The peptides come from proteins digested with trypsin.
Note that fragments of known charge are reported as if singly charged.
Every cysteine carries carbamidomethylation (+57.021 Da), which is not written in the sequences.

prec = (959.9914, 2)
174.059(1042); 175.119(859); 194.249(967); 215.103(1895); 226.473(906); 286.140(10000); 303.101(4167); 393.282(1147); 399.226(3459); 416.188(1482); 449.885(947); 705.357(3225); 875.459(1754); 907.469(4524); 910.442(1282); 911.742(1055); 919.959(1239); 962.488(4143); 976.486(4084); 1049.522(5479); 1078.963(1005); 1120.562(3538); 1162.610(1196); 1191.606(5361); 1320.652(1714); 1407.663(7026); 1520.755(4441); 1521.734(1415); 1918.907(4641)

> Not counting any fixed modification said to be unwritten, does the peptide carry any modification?
Modifications to report: none.

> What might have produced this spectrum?
DVAIISEAASSGISLQSDR
Certainty: 0.99

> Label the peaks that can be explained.
175.119 is y1 | 215.103 is b2 | 286.140 is b3 | 399.226 is b4 | 705.357 is y6 | 875.459 is y8 | 962.488 is y9 | 1049.522 is y10 | 1120.562 is y11 | 1191.606 is y12 | 1320.652 is y13 | 1407.663 is y14 | 1520.755 is y15